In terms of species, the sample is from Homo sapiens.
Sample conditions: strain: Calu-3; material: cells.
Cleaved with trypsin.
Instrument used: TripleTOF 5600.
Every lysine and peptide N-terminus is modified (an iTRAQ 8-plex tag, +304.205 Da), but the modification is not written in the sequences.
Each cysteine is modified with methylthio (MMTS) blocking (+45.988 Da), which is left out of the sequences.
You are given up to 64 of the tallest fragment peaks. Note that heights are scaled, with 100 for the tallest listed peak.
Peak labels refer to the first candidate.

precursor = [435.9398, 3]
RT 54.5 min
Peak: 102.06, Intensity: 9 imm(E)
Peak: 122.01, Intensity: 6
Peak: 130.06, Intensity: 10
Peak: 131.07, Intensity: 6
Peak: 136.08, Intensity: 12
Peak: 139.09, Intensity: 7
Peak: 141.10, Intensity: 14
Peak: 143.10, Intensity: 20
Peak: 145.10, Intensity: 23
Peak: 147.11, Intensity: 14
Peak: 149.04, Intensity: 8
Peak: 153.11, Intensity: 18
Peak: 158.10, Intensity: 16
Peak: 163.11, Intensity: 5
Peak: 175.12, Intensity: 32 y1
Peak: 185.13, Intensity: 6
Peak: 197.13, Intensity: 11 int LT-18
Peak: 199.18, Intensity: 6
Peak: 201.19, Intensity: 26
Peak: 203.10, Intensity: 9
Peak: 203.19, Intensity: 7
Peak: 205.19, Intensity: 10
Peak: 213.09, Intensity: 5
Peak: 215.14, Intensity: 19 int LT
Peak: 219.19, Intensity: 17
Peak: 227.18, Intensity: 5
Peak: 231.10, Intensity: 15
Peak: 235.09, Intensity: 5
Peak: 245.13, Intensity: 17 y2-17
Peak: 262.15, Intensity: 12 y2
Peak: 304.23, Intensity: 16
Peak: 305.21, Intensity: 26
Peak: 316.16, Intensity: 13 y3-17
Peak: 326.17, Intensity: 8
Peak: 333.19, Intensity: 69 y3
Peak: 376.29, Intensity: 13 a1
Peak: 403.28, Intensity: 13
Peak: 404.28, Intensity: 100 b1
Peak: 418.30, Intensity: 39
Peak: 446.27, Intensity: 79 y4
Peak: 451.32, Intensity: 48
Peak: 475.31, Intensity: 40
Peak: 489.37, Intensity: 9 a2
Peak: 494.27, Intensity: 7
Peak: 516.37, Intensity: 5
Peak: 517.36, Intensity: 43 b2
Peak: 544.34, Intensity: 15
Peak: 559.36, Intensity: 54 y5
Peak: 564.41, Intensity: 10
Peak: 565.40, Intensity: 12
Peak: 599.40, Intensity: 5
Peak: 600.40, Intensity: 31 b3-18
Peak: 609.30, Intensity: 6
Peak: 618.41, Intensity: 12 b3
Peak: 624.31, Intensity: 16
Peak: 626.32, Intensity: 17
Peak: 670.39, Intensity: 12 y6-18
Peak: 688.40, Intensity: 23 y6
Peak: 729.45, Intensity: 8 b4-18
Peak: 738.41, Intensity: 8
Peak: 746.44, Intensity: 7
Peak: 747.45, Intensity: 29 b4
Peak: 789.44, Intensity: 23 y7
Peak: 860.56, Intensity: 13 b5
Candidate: VLTEIIASR [secure]
Mods: only the fixed ones | Elemental formula: C51[13C]7H104N15[15N]O17 | Monoisotopic mass: 1304.7971 Da | Intensity explained: 53% | Bonds covered: 8 of 8 | From protein: Annexin A5 (ANXA5, P08758) | Position in protein: 109-117 | Protein's organism: Homo sapiens